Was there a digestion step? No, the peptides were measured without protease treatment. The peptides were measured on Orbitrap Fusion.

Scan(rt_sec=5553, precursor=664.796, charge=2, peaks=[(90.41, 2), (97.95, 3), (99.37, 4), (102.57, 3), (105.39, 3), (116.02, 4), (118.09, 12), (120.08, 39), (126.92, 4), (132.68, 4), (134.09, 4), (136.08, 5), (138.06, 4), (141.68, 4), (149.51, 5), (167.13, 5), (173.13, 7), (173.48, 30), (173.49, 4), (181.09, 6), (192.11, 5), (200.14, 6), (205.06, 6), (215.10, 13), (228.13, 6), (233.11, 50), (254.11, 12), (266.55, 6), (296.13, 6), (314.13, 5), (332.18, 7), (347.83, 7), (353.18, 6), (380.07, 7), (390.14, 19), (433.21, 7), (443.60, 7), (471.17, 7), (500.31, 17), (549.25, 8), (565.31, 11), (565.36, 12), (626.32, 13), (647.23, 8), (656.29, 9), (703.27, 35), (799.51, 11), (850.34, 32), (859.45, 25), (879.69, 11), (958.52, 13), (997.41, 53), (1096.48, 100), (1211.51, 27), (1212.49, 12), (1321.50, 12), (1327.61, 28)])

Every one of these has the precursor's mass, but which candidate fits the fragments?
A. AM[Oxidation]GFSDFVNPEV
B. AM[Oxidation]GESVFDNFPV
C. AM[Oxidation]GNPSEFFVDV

The answer is C.

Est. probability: 99%
Assigned peaks: 118.09: y1 | 120.08: F immonium | 205.06: internal M[Oxidation]G | 215.10: y2-H2O | 233.11: y2 | 296.13: internal PSE-H2O | 314.13: internal PSE | 332.18: y3 | 390.14: b4 | 626.32: y5 | 703.27: b7 | 850.34: b8 | 997.41: b9 | 1096.48: b10 | 1211.51: b11